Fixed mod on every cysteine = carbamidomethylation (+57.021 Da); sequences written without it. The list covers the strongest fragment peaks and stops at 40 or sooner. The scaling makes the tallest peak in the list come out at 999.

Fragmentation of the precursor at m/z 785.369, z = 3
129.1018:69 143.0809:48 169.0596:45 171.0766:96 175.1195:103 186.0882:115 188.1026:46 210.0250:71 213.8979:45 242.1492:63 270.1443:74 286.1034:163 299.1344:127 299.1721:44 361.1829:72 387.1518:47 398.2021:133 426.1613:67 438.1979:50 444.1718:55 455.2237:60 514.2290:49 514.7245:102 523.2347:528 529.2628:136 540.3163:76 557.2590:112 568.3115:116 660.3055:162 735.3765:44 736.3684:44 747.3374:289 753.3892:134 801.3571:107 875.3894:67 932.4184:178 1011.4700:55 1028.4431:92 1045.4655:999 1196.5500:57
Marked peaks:
175.1195: y1
361.1829: y3
660.3055: y6
747.3374: y7
875.3894: y8
438.1979: y8++
932.4184: y9
1045.4655: y10
523.2347: y10++
801.3571: y16++
186.0882: b2
299.1344: b3
455.2237: b5
753.3892: b8
1196.5500: b13
1028.4431: y10-NH3
514.2290: y10-H2O++
514.7245: y10-NH3++
169.0596: b2-NH3
735.3765: b8-H2O
736.3684: b8-NH3
143.0809: internal P(ox)G-CO
171.0766: internal P(ox)G
270.1443: internal P(ox)GV
286.1034: internal P(ox)GD
299.1721: internal QGL
387.1518: internal P(ox)GDT
398.2021: internal QP(ox)GV
444.1718: internal P(ox)GDTG
557.2590: internal P(ox)GDTGL
568.3115: internal P(ox)GVQGL
Candidate: GQP(ox)GVQGLP(ox)GDTGLP(ox)GQSGNQGER 75%

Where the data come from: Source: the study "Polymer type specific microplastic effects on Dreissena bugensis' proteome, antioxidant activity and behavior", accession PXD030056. Sample organism: Dreissena rostriformis bugensis. Enzymatic digestion was performed using trypsin. Data acquired on Q Exactive HF-X.